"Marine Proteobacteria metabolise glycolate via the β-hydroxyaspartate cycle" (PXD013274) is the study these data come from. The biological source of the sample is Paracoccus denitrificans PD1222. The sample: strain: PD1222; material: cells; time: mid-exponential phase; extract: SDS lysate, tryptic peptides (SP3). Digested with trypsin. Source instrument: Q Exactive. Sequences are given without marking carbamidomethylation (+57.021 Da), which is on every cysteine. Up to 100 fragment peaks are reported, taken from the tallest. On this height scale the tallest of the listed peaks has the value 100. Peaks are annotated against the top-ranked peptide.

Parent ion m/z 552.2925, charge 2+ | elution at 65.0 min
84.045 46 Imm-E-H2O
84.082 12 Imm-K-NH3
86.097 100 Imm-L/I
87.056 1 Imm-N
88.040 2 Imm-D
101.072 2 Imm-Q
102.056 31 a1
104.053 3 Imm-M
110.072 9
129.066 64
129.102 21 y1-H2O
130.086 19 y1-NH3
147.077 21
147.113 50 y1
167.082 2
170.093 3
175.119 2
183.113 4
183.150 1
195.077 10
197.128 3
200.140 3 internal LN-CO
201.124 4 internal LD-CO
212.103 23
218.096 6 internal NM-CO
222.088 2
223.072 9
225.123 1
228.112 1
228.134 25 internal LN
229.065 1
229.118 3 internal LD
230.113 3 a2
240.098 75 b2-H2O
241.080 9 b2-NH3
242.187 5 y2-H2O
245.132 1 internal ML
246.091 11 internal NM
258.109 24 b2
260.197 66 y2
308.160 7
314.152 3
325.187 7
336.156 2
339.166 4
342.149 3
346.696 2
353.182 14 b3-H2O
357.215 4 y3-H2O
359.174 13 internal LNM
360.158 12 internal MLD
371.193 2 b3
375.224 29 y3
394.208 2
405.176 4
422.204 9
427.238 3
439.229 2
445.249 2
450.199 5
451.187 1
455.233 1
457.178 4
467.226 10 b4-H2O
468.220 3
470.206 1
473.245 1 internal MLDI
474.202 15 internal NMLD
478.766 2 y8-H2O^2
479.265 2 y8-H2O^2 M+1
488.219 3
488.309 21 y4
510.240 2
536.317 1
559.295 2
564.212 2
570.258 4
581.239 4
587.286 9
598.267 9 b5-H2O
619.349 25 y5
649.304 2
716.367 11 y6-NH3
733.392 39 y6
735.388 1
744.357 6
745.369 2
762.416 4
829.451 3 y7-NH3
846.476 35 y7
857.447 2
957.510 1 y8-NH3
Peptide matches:
1. EQLNMLDIK, secure
Elemental formula: C47H82N12O16S
Calculated monoisotopic mass: 1102.5692 Da
Precursor error: +1.1 ppm
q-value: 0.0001
Species: Paracoccus denitrificans
Residues whose order the peaks leave open: E1-Q2